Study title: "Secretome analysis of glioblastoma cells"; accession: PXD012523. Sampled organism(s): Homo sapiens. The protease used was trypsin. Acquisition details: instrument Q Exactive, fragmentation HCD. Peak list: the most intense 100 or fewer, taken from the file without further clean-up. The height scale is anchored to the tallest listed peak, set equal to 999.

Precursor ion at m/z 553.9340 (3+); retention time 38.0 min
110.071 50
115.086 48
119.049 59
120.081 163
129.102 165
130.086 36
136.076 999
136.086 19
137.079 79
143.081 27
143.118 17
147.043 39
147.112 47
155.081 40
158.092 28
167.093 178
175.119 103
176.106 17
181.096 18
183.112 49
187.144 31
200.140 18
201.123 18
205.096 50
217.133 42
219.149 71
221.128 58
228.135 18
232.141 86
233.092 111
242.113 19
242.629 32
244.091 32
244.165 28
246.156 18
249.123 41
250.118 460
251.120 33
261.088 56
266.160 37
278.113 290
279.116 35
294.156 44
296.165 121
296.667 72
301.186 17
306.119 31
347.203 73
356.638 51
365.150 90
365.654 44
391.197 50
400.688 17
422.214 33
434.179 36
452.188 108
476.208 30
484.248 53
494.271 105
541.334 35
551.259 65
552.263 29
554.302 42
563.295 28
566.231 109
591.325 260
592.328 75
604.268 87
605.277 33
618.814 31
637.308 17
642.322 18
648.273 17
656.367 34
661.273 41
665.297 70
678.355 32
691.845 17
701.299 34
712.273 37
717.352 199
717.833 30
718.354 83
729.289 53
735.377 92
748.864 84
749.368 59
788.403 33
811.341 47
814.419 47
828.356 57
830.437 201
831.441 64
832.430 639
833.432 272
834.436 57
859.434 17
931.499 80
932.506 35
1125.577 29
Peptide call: YNEQH(cam)VPGSPFTAR
How sure: good
Lower-ranked matches: none close
PTMs: carbamidomethylation on H5 | Formula: C73H106N22O23 | Matched intensity: 70% | Bond coverage: 12 of 13 | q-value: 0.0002 | Observed mass: 1658.780 Da
Ion assignments: 175.119 = y1 | 246.156 = y2 | 347.203 = y3 | 494.271 = y4 | 591.325 = y5 | 296.165 = y5++ | 678.355 = y6 | 735.377 = y7 | 832.430 = y8 | 931.499 = y9 | 1125.577 = y10 | 563.295 = y10++ | 691.845 = y12++ | 748.864 = y13++ | 278.113 = b2 | 729.289 = b5 | 365.150 = b5++ | 828.356 = b6 | 158.092 = y1-NH3 | 814.419 = y8-H2O | 618.814 = y11-NH3++ | 261.088 = b2-NH3 | 712.273 = b5-NH3 | 356.638 = b5-NH3++ | 811.341 = b6-NH3 | 250.118 = a2 | 701.299 = a5 | 155.081 = internal PG | 221.128 = internal FT-CO | 242.113 = internal PGS | 244.091 = internal NE | 249.123 = internal FT | 266.160 = internal H(cam)V-CO | 294.156 = internal H(cam)V | 422.214 = internal QH(cam)V | 434.179 = internal EQH(cam)-H2O | 452.188 = internal EQH(cam) | 551.259 = internal EQH(cam)V | 566.231 = internal NEQH(cam) | 110.071 = H immonium | 120.081 = F immonium | 136.076 = Y immonium | 137.079 = Y immonium isotope | 251.120 = a2 isotope | 279.116 = b2 isotope | 296.667 = y5++ isotope | 365.654 = b5++ isotope | 552.263 = internal EQH(cam)V isotope | 592.328 = y5 isotope | 749.368 = y13++ isotope | 833.432 = y8 isotope | 834.436 = y8 2nd isotope | 932.506 = y9 isotope